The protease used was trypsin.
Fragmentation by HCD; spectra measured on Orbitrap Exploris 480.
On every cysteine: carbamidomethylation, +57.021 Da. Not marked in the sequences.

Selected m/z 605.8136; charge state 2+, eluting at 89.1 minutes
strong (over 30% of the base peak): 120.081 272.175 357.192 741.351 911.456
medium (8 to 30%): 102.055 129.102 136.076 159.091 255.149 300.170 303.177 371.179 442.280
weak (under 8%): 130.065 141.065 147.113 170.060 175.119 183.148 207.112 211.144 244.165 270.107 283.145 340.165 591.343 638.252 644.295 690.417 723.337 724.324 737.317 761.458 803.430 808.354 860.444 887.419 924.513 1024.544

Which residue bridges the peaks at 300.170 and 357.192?
The gap amounts to 57.022; the matching residue is glycine (G) at residue mass 57.021.

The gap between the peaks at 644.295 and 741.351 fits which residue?
For a gap of 97.056, the match is proline (P), with residue mass 97.053.

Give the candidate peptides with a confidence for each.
{"WLGLPPEDGAR": "99%"}

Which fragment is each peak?
mz,ion
102.055,Imm-E
159.091,Imm-W
175.119,y1
183.148,int(LP-CO)
211.144,int(LP)
272.175,a2
300.170,b2
303.177,y3
357.192,b3
371.179,y7²⁺
644.295,y6
723.337,y7-H2O
724.324,y7-NH3
741.351,y7
911.456,y9
1024.544,y10
Further peaks fit a co-eluting peptide: DGGHDGVVAFGGGSGLDLGK [z=3] - y1 147.113, b7 638.252, b8 737.317, b9 808.354, y10 860.444